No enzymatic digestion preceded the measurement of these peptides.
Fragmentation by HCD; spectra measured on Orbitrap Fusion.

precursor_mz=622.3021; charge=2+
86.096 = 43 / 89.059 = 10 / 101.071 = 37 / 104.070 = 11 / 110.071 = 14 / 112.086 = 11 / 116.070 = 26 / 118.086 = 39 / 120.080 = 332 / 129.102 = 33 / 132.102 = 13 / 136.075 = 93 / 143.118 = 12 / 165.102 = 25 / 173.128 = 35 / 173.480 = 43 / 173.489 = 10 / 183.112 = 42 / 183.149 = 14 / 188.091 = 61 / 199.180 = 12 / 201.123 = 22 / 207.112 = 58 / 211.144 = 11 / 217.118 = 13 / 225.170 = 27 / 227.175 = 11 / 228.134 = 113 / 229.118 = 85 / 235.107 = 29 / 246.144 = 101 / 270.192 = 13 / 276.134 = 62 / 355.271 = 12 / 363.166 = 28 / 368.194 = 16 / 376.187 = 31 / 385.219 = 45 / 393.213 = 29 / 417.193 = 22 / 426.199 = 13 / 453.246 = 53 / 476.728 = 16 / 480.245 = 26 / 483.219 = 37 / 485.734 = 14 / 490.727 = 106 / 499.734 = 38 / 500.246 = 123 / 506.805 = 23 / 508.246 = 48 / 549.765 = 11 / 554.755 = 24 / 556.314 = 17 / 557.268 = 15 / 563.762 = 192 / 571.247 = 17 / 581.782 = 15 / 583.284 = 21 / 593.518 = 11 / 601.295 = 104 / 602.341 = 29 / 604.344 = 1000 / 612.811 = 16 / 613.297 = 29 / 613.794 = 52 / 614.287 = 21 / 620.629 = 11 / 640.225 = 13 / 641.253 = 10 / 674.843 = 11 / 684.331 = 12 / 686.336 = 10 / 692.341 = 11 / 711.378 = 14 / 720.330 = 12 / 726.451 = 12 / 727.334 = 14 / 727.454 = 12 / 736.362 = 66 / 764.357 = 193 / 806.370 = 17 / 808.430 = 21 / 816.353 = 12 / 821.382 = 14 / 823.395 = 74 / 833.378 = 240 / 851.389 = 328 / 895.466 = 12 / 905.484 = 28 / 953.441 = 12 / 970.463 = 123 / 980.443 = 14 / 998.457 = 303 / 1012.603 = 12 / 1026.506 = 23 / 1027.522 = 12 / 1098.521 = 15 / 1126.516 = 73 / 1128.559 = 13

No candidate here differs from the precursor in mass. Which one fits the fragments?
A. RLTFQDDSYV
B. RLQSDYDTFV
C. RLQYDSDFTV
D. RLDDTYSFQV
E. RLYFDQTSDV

D
The matched b and y ions number 4 for A, 4 for B, 4 for C, 15 for D and 5 for E.

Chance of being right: 99%
What each peak is: L/I immonium = 86.096 | Q immonium = 101.071 | R-NH3 immonium = 112.086 | y1 = 118.086 | F immonium = 120.080 | Y immonium = 136.075 | int. SF-CO = 207.112 | y2-H2O = 228.134 | y2-NH3 = 229.118 | int. SF = 235.107 | y2 = 246.144 | b2 = 270.192 | int. FQ = 276.134 | int. SFQ = 363.166 | b3-NH3 = 368.194 | y3-NH3 = 376.187 | b3 = 385.219 | y3 = 393.213 | b7-H2O 2+ = 417.193 | b7 2+ = 426.199 | y4 = 480.245 | b4-NH3 = 483.219 | b8-H2O 2+ = 490.727 | b8 2+ = 499.734 | b4 = 500.246 | b9-H2O 2+ = 554.755 | b9 2+ = 563.762 | b5-H2O = 583.284 | b5 = 601.295 | precursor-H2O 2+ = 613.297 | precursor-NH3 2+ = 613.794 | y6-NH3 = 727.334 | a6 = 736.362 | b6 = 764.357 | a7 = 823.395 | b7-H2O = 833.378 | b7 = 851.389 | a8 = 970.463 | b8-H2O = 980.443 | b8 = 998.457 | a9 = 1098.521 | b9 = 1126.516